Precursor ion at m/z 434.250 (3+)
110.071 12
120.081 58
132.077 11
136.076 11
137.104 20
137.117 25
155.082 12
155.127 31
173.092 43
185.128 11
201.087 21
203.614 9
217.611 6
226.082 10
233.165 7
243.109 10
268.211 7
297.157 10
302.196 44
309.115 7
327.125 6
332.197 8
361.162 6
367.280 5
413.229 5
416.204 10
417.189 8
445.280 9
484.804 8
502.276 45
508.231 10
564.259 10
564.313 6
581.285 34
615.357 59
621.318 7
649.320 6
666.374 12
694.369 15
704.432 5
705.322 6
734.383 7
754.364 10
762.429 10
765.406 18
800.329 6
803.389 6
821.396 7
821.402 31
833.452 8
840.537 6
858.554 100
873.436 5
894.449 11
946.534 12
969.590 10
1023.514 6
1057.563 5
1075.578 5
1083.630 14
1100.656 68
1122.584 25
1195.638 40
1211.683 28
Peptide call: AENQPIR[Label:13C(6)15N(4)]DVLK[Label:13C(6)15N(2)] (very high, 99%)
Molecular formula: C43[13C]12H95N11[15N]6O18
Calculated mass: 1299.7266 Da
Intensity explained: 40%
Backbone bonds with an ion: 6 of 10
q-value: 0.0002
From protein: Leucine-rich PPR motif-containing protein, mitochondrial (LRPPRC, P42704)
Location: 673-683
Order not fixed by the main ion series: N3-Q4, P5-D8
Peak labels:
858.554 → y7
1100.656 → y9
615.357 → y10^2+
173.092 → a2
155.127 → y1
1211.683 → y10-H2O
137.117 → y1-H2O
201.087 → b2
1083.630 → y9-NH3
969.590 → y8-NH3
484.804 → y8-H2O^2+
268.211 → y2
840.537 → y7-H2O
367.280 → y3
704.432 → internal PIR[Label:13C(6)15N(4)]DVL

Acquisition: The analysed material came from Homo sapiens. The study identifies proteins that interact with PD-1 in Jurkat T cells expressing Twin-Strep-tagged PD-1 after contact with SILAC heavy-labelled Raji B cells, expressing or lacking PD-L1, that present the superantigen SEE. Cells were analysed before stimulation and after 2 min of stimulation, in three independent replicates. The peptides come from proteins digested with trypsin. MS/MS acquired on Orbitrap Fusion Lumos. The software merged each recognised isotope cluster into one peak at charge 1.